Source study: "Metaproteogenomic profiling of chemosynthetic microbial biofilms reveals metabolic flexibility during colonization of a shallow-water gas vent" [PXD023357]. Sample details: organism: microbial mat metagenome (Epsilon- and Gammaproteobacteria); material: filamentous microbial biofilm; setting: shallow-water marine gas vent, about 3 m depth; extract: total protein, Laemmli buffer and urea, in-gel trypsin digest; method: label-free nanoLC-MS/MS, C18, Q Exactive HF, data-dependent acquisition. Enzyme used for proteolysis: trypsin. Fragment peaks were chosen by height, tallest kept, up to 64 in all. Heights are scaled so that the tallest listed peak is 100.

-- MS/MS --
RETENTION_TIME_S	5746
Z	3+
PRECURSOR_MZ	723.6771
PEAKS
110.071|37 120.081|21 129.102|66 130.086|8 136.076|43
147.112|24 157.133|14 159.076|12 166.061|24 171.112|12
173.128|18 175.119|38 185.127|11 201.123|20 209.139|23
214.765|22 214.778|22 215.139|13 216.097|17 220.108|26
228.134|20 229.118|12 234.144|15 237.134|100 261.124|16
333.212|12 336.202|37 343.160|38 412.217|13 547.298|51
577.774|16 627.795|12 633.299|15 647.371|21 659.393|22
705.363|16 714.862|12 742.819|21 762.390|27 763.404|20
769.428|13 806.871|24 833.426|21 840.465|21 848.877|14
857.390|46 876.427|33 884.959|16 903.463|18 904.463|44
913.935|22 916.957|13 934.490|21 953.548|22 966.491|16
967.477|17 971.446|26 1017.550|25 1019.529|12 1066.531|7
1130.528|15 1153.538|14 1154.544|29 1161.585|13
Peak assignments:
120.081  imm F
175.119  y1
228.134  b3
343.160  b4
547.298  y4
627.795  y10 2+
742.819  y12 2+
762.390  y6
806.871  y13 2+
848.877  y14-NH3 2+
857.390  y14 2+
876.427  y7
913.935  y15 2+
971.446  y16 2+
Best hit: GGLDLTKDDENINSQPFQR and a sodium ion in place of a proton (+21.982 Da), position not fixed by the fragments
Match probability: 90%